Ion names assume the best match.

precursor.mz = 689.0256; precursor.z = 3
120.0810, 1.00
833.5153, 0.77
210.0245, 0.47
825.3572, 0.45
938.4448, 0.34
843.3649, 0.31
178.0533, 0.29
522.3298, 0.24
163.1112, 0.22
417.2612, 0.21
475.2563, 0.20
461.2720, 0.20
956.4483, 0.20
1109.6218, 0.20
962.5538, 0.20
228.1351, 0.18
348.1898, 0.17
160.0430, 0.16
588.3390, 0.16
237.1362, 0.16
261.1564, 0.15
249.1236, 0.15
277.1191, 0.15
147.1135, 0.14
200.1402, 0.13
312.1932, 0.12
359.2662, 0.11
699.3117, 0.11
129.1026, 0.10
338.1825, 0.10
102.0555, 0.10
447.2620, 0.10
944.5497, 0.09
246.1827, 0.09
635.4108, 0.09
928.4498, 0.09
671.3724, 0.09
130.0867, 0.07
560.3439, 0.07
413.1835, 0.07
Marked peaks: 147.11 is y1, 246.18 is y2, 359.27 is y3, 522.33 is y4, 635.41 is y5, 833.52 is y7, 417.26 is y7²⁺, 962.55 is y8, 1109.62 is y9, 237.14 is b2, 338.18 is b3, 699.31 is b6, 843.36 is b8, 956.45 is b9, 129.10 is y1-H2O, 130.09 is y1-NH3, 944.55 is y8-H2O, 825.36 is b8-H2O, 413.18 is b8-H2O²⁺, 938.44 is b9-H2O, 249.12 is int FE-CO, 277.12 is int FE, 312.19 is int PTL, 348.19 is int SLF, 475.26 is int PTLY, 588.34 is int PTLYI, 102.06 is E immonium, 120.08 is F immonium
Interpretation: VHTTMEGSLFEPTLYIVK
Match probability: 99%
Alternative assignments: none
Modifications: none | Monoisotopic mass: 2064.0602 Da | Mass error: -2.5 ppm | Backbone bonds with an ion: 12 of 17 | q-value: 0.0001 | Stretches of unproven order: V1-H2, T4-E6, G7-S8, P12-T13

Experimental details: Cleavage enzyme: trypsin. The mass spectrometer used was Q Exactive, with HCD as the fragmentation method.